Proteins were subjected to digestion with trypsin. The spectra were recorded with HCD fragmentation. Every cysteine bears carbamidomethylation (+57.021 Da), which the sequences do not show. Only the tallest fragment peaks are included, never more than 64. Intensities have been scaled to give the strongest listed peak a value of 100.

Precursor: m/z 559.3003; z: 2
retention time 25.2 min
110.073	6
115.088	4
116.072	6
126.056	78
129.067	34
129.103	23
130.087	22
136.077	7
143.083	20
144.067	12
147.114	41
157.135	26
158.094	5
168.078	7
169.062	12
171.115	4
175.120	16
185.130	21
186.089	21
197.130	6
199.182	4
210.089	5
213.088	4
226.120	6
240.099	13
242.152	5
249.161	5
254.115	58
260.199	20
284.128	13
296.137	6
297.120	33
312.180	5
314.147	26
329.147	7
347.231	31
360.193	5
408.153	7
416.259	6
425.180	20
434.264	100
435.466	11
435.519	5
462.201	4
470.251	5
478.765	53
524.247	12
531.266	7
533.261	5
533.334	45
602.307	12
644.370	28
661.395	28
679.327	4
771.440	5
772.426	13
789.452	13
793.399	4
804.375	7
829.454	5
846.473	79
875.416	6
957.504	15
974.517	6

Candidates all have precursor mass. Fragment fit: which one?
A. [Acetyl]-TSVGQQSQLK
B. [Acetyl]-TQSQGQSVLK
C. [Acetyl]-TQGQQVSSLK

C.

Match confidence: 99%
Fragment assignments: a1 at 116.072; y1-H2O at 129.103; y1-NH3 at 130.087; b1 at 144.067; y1 at 147.114; QG-CO internal at 158.094; QG internal at 186.089; b2-H2O at 254.115; y2 at 260.199; QGQ internal at 314.147; b3 at 329.147; y3 at 347.231; y4-H2O at 416.259; y4 at 434.264; y9-H2O^2+ at 478.765; y5 at 533.334; y6-NH3 at 644.370; y6 at 661.395; y7-H2O at 771.440; y7-NH3 at 772.426; y7 at 789.452; y8-NH3 at 829.454; y8 at 846.473; y9-NH3 at 957.504